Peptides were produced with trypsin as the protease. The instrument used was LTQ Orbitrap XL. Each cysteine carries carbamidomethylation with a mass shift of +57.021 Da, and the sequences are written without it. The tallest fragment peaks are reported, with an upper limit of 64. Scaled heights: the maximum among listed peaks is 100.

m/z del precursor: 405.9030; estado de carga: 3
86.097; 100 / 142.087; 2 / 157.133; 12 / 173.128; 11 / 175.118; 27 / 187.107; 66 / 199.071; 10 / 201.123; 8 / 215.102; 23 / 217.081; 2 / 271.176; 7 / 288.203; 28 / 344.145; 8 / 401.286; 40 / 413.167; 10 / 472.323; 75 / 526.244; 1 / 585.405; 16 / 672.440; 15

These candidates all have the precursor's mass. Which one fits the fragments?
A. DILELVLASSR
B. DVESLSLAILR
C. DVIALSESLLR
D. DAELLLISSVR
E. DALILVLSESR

B, that is, DVESLSLAILR. Ion matches (b and y): 1 for A, 8 for B, 4 for C, 1 for D and 1 for E.

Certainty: firm
Fragment annotation:
86.097,imm. L/I
173.128,internal SL-CO
175.118,y1
187.107,a2
199.071,internal ES-H2O
201.123,internal SL
215.102,b2
217.081,internal ES
271.176,y2-NH3
288.203,y2
344.145,b3
401.286,y3
413.167,b4-H2O
472.323,y4
526.244,b5-H2O
585.405,y5
672.440,y6